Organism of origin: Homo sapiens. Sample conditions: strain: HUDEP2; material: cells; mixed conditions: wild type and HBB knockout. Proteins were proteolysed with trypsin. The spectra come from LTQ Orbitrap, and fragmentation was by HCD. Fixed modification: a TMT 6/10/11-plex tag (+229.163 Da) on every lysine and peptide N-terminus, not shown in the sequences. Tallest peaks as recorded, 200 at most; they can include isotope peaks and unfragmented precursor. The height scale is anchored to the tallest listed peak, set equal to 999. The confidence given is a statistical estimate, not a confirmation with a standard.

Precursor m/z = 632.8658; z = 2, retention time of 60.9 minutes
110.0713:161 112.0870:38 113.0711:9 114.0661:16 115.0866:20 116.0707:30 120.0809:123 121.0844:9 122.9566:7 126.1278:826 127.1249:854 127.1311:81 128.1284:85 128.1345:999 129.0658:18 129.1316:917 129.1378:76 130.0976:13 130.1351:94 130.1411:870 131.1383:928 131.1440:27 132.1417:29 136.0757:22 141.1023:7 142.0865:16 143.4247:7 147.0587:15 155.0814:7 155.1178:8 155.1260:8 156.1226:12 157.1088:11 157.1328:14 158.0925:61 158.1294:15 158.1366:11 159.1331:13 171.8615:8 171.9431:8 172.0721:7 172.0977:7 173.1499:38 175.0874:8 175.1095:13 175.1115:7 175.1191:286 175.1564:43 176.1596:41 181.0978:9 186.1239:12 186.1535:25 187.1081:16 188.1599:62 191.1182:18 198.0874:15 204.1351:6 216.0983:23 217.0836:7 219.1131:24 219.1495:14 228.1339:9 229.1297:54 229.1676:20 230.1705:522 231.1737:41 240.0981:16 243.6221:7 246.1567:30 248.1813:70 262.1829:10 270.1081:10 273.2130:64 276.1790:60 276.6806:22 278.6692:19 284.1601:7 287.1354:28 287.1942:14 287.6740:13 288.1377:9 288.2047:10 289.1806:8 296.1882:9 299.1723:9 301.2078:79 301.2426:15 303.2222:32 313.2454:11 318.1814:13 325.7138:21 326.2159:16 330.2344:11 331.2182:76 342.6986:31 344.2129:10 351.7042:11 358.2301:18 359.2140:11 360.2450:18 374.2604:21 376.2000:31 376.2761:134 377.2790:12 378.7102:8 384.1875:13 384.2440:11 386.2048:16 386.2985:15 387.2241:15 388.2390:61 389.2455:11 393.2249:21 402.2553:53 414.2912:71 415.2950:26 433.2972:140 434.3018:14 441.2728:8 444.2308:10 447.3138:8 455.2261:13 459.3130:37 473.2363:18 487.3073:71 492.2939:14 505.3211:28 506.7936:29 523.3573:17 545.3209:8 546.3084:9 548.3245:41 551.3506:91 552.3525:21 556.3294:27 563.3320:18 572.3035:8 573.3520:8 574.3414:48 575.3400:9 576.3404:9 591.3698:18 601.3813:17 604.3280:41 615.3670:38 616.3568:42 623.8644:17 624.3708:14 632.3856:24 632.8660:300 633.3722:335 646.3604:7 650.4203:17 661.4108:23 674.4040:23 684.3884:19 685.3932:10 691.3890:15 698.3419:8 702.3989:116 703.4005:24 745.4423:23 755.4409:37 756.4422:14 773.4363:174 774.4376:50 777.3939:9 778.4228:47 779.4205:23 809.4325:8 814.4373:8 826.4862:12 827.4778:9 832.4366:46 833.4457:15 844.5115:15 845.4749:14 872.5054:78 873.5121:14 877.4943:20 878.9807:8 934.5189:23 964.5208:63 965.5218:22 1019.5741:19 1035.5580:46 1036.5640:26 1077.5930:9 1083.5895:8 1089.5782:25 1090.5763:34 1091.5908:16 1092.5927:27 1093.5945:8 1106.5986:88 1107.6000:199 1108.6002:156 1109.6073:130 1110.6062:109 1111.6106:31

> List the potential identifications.
ASVSQAVFAR
Est. probability: 0.99

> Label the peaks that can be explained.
[(112.0870, "immonium R-NH3"), (120.0809, "immonium F"), (121.0844, "immonium F isotope"), (126.1278, "reporter"), (127.1249, "reporter"), (127.1311, "reporter"), (128.1284, "reporter"), (128.1345, "reporter"), (129.1316, "reporter"), (129.1378, "reporter"), (130.1351, "reporter"), (130.1411, "reporter"), (131.1383, "reporter"), (131.1440, "reporter"), (132.1417, "reporter isotope"), (157.1088, "y1-H2O"), (158.0925, "y1-NH3"), (175.1191, "y1"), (229.1297, "y2-NH3"), (230.1705, "intact tag"), (231.1737, "intact tag isotope"), (246.1567, "y2"), (273.2130, "a1"), (287.1354, "int. SQA"), (288.1377, "int. SQA isotope"), (299.1723, "int. QAV"), (301.2078, "b1"), (318.1814, "int. AVF"), (360.2450, "a2"), (376.2000, "y3-NH3"), (386.2048, "int. VSQA"), (388.2390, "b2"), (389.2455, "b2 isotope"), (393.2249, "y3"), (459.3130, "a3"), (487.3073, "b3"), (492.2939, "y4"), (546.3084, "y5-NH3"), (556.3294, "b4-H2O"), (563.3320, "y5"), (574.3414, "b4"), (575.3400, "b4 isotope"), (623.8644, "prec-H2O 2+"), (624.3708, "prec-H2O 2+ isotope"), (632.8660, "prec 2+"), (633.3722, "prec 2+ isotope"), (674.4040, "a5"), (684.3884, "b5-H2O"), (685.3932, "b5-H2O isotope"), (691.3890, "y6"), (702.3989, "b5"), (703.4005, "b5 isotope"), (745.4423, "a6"), (773.4363, "b6"), (774.4376, "b6 isotope"), (778.4228, "y7"), (779.4205, "y7 isotope"), (844.5115, "a7"), (872.5054, "b7"), (873.5121, "b7 isotope"), (877.4943, "y8"), (964.5208, "y9"), (965.5218, "y9 isotope"), (1019.5741, "b8")]